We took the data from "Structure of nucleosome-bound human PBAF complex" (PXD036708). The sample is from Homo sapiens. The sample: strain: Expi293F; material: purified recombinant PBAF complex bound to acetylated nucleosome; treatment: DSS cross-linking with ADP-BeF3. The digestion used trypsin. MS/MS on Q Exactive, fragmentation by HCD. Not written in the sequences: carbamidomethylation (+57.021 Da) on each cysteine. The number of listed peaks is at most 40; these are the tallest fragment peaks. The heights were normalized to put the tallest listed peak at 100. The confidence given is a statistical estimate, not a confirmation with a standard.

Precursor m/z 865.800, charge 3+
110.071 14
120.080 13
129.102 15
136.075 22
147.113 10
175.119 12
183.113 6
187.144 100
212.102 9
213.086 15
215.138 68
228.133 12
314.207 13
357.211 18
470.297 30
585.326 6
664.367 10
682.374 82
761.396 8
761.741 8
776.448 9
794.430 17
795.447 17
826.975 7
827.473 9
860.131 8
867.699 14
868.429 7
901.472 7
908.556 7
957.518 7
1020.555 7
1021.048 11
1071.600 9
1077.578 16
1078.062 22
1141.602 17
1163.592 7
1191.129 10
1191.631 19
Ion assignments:
187.14 → a2+
682.37 → y6+
215.14 → b2+
470.30 → y4+
136.08 → Imm-Y
1191.63 → y20++ M+1
357.21 → y3+
1141.60 → y19++
794.43 → y20+++
795.45 → y7+
1077.58 → y18++
213.09 → internal-PD
129.10 → y1-H2O+
314.21 → b3+
228.13 → internal-VQ
1021.05 → y17++ M+1
147.11 → y1+
664.37 → y6-H2O+
1191.13 → y20++
1071.60 → y9+
776.45 → y13++
212.10 → internal-PN
827.47 → y14++ M+1
860.13 → precursor-NH3+++
957.52 → b16++
826.98 → y14++
1020.56 → y17++
908.56 → y8+
585.33 → y5+
Peptide: TLVQNNCLTRPNIYLIPDID(-h2o)LK, probability 0.85
Formula: C116H191N31O34S | Backbone bonds with an ion: 14 of 21 | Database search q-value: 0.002